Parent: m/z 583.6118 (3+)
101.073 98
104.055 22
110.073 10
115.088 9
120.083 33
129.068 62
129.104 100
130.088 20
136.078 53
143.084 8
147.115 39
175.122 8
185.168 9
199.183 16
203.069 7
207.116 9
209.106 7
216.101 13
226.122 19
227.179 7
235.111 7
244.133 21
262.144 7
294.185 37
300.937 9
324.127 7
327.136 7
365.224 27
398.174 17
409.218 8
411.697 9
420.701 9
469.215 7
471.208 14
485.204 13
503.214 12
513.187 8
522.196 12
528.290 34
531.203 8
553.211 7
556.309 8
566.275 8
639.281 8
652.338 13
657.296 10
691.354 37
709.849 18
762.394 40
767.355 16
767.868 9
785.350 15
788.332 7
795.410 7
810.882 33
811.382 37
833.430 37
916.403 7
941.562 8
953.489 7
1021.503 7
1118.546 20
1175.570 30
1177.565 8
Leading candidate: GASDDKGPGMAAYYAFK, probability 99%
Molecular formula: C78H113N19O25S | Calculated mass: 1747.7876 Da | Precursor mass error: +14.8 ppm | Explained intensity: 76% | Precursor neutral mass: 1747.814 Da
Peak labels: 147.115 y1, 294.185 y2, 365.224 y3, 528.290 y4, 691.354 y5, 762.394 y6, 833.430 y7, 1021.503 y9, 1118.546 y10, 1175.570 y11, 652.338 y12²⁺, 709.849 y13²⁺, 810.882 y15²⁺, 129.068 b2, 216.101 b3, 785.350 b9, 916.403 b10, 129.104 y1-H2O, 130.088 y1-NH3, 101.073 a2, 115.088 internal AA-CO, 143.084 internal AA, 203.069 internal SD, 207.116 internal AY-CO, 235.111 internal AY, 244.133 internal DK, 327.136 internal YY, 398.174 internal AYY, 469.215 internal AAYY, 104.055 imm M, 120.083 imm F, 136.078 imm Y, 811.382 y15²⁺ isotope

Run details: The sample: material: bacterial cells; medium: meat simulation medium; time: exponential growth phase. Proteins were digested with trypsin. MS2 spectra: HCD, acquired on Q Exactive HF-X.